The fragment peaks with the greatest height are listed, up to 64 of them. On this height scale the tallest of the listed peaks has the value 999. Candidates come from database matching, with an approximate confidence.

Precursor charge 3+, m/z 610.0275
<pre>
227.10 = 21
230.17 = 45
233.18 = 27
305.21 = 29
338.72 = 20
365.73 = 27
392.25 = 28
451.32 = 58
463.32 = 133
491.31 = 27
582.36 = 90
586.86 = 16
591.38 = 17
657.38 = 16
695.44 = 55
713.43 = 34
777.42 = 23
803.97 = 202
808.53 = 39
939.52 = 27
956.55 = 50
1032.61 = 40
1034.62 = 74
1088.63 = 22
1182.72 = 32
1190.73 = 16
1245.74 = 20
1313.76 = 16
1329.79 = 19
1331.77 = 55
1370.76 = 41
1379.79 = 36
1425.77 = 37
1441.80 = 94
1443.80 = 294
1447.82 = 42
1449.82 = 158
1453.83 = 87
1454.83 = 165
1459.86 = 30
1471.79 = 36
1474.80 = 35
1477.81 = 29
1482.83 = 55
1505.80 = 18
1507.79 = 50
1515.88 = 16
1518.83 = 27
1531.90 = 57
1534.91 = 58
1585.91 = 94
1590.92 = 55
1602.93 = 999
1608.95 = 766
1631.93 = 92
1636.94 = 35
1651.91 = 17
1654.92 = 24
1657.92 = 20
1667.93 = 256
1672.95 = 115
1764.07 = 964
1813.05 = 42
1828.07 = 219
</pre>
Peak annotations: 305.21 -> intact tag | 392.25 -> b1+ | 451.32 -> y1+ | 463.32 -> a2+ | 491.31 -> b2+ | 582.36 -> y2+ | 586.86 -> y7-H2O++ | 695.44 -> y3+ | 777.42 -> b4-NH3+ | 808.53 -> y4+ | 956.55 -> b6-CH4SO+ | 1034.62 -> y6+ | 1182.72 -> b8-CH4SO+ | 1190.73 -> y7+ | 1313.76 -> b9-CH4SO+ | 1828.07 -> parent+
Top candidate: (+304.21)-SVM(+15.99)RPELIMK(+304.21) - 0.90
Molecular formula: C68[13C]14H144N16[15N]4O21S2; Calculated mass: 1827.0607 Da; Precursor mass error: -0.0 ppm; Explained intensity: 14%; Cleavages seen: 8 of 9; Organism: Rattus norvegicus; Observed mass: 1827.061 Da

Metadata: Species sampled: Rattus norvegicus. Recorded for this sample: material: hippocampus; time: young adult (8 weeks old at start); tmt mix: ethanol gavage and water gavage rats; fraction: 10. Proteins were proteolysed with trypsin. The peptides were measured on Q Exactive HF.